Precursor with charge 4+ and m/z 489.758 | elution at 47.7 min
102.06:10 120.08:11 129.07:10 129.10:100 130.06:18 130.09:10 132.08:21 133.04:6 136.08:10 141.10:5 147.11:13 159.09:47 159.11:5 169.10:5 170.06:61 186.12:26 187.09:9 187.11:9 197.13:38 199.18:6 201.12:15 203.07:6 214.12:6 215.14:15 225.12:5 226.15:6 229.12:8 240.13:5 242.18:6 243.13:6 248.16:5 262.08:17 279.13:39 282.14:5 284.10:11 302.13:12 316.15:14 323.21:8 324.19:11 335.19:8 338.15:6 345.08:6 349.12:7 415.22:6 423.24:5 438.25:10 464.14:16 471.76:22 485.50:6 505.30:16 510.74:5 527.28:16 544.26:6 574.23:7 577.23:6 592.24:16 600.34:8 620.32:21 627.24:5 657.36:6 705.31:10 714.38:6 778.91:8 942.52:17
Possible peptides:
* WNVEDLKEPPKN(+0.98)GISTK (confident)
Calculated monoisotopic mass: 1955.0000 Da
Explained intensity: 41%
Protein match: Complement C3 (C3, P01024)
Protein's organism: Homo sapiens
Precursor neutral mass: 1955.003 Da
Assignments:
102.06 10 imm E
120.08 11 ?
129.07 10 ?
129.10 100 y1-H2O
130.06 18 ?
130.09 10 y1-NH3
132.08 21 ?
133.04 6 ?
136.08 10 ?
141.10 5 ?
147.11 13 y1
159.09 47 imm W
159.11 5 ?
169.10 5 ?
170.06 61 ?
186.12 26 ?
187.09 9 ?
187.11 9 ?
197.13 38 ?
199.18 6 ?
201.12 15 ?
203.07 6 ?
214.12 6 ?
215.14 15 ?
225.12 5 ?
226.15 6 ?
229.12 8 ?
240.13 5 ?
242.18 6 ?
243.13 6 ?
248.16 5 y2
262.08 17 ?
279.13 39 ?
282.14 5 ?
284.10 11 b2-NH3
302.13 12 ?
316.15 14 ?
323.21 8 int. PPK
324.19 11 ?
335.19 8 y3
338.15 6 ?
345.08 6 ?
349.12 7 ?
415.22 6 ?
423.24 5 y8++
438.25 10 y12+++
464.14 16 ?
471.76 22 y9++
485.50 6 p-NH3++++
505.30 16 y5
510.74 5 ?
527.28 16 y10-H2O++
544.26 6 ?
574.23 7 ?
577.23 6 ?
592.24 16 ?
600.34 8 y11++
620.32 21 y6
627.24 5 b5-NH3
657.36 6 ?
705.31 10 ?
714.38 6 y13++
778.91 8 y14++
942.52 17 y9

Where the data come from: Source organism: Homo sapiens. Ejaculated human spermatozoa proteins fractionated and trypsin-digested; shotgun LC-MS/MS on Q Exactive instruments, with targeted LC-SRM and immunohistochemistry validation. Experimental condition: material: ejaculated spermatozoa. These are HCD spectra.